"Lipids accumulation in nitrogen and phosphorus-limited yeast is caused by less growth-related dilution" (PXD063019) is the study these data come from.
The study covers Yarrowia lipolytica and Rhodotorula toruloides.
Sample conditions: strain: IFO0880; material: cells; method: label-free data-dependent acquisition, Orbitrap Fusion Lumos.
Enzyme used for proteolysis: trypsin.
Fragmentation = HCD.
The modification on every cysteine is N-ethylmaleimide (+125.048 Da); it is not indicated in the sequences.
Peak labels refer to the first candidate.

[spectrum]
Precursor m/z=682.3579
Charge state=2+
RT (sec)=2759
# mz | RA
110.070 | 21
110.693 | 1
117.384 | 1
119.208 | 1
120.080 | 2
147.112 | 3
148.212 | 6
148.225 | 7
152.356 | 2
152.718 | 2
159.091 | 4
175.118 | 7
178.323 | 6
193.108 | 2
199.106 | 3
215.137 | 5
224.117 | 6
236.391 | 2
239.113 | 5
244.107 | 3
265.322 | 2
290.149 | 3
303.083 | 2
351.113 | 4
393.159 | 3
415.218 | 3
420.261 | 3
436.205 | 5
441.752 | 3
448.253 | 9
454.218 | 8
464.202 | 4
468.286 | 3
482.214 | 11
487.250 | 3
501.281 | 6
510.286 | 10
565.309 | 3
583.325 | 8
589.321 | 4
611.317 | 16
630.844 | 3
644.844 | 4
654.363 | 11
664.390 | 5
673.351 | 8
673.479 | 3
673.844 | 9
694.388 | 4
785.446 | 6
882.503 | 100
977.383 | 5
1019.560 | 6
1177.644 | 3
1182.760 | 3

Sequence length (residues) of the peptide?
12 residues.

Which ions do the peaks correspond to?
Imm-H (110.070); Imm-W (159.091); internal-PT (199.106); internal-TL (215.137); internal-TH (239.113); b2 (244.107); y4 (415.218); y8²⁺ (441.752); a4 (454.218); b4-H2O (464.202); b4 (482.214); y9-H2O²⁺ (501.281); y9²⁺ (510.286); y11²⁺ (589.321); b11²⁺ (644.844); p-H2O²⁺ (673.351); p-NH3²⁺ (673.844); internal-PTLRPE (694.388); y7 (785.446); y8 (882.503); y9 (1019.560); y11 (1177.644)

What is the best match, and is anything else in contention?
WGTHPTLRPEIG
Reliability: 0.99

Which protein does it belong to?
3-isopropylmalate dehydrogenase (Rt10032_c18g6002, A0A511KPX7, Rhodotorula toruloides), residues 81 to 92 (other genes whose proteins hold it: 2).

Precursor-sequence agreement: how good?
Taking 682.3595 as the calculated m/z, the error equals -2.3 ppm.

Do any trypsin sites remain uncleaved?
No missed sites.

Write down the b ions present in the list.
b2, b4 and b11.